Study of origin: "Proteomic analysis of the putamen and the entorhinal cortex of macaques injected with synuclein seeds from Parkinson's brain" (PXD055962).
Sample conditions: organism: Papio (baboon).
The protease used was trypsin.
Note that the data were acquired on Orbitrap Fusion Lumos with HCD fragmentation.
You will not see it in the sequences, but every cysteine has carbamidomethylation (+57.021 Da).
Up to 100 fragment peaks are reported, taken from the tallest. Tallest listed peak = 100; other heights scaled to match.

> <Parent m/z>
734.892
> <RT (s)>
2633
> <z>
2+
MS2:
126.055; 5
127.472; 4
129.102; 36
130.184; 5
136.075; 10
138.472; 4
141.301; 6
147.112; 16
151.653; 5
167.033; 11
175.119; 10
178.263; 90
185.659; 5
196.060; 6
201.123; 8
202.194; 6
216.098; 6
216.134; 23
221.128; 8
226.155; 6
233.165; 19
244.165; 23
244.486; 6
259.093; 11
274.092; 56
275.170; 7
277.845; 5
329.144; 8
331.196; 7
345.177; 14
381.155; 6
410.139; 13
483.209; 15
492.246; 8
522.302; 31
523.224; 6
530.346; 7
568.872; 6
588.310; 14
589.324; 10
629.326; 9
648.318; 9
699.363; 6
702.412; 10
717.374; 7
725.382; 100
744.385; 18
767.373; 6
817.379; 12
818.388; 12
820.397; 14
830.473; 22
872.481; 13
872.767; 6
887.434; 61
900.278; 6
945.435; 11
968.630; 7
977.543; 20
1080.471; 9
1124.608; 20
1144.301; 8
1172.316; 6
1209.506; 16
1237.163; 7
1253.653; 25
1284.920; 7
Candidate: SKEFFQINSLQK [secure]
Theoretical neutral mass: 1467.7722 Da
Matched intensity: 22%
Cleavages seen: 8 of 11
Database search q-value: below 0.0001
Precursor neutral mass: 1467.769 Da
Order not fixed by the main ion series: S1-K2, N8-L10
Fragment ions:
- y1-18, 129.102
- y10, 1253.653
- b2, 216.134
- y7, 830.473
- y9, 1124.608
- y8, 977.543
- y1, 147.112
- b3, 345.177
- y6, 702.412
- y5, 589.324
- b4, 492.246
- y2, 275.170
- b6, 767.373